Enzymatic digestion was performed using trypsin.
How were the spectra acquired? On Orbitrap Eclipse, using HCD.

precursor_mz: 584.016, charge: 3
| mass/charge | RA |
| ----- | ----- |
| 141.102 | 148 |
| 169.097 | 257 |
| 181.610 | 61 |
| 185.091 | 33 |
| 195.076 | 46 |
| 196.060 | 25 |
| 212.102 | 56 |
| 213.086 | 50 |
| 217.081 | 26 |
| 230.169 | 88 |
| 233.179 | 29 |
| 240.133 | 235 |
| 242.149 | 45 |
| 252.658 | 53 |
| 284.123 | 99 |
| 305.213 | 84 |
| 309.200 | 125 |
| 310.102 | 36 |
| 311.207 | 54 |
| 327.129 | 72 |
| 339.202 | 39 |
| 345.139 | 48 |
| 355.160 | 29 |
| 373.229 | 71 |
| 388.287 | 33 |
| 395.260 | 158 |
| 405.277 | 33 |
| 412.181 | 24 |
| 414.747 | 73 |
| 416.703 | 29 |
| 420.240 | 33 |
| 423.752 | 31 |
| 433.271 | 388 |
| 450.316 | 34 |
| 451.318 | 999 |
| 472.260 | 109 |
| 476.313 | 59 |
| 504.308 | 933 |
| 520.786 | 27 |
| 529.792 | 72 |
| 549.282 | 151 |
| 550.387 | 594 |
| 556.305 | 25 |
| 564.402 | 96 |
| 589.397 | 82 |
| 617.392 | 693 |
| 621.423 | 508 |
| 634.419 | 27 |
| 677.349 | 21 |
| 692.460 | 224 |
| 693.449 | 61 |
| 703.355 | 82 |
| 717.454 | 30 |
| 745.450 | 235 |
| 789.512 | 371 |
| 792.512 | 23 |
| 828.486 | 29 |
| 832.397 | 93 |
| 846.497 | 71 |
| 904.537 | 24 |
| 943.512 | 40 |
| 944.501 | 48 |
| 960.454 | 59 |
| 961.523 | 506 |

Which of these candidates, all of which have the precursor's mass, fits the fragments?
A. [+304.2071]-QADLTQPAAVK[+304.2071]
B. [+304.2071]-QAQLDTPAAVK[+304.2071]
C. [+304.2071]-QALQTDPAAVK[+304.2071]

Selected: C, [+304.2071]-QALQTDPAAVK[+304.2071].

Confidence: 0.99
Peak identities:
- 451.318: y1
- 550.387: y2
- 621.423: y3
- 692.460: y4
- 789.512: y5
- 395.260: y5(2+)
- 904.537: y6
- 433.271: b1
- 504.308: b2
- 617.392: b3
- 745.450: b4
- 846.497: b5
- 961.523: b6
- 828.486: b5-H2O
- 943.512: b6-H2O
- 944.501: b6-NH3
- 405.277: a1
- 476.313: a2
- 589.397: a3
- 717.454: a4
- 141.102: int. PA-CO
- 169.097: int. PA
- 185.091: int. DP-CO
- 213.086: int. DP
- 217.081: int. TD
- 240.133: int. PAA
- 242.149: int. LQ
- 284.123: int. DPA
- 327.129: int. QTD-H2O
- 339.202: int. PAAV
- 345.139: int. QTD
- 355.160: int. DPAA
- 305.213: tag ion
Further peaks fit a co-eluting peptide: [+304.2071]-DEPGEQVELK[+304.2071] (3+), giving b2 549.282, y2 564.402, y3 693.449, b4 703.355, y4 792.512, b5 832.397, b6 960.454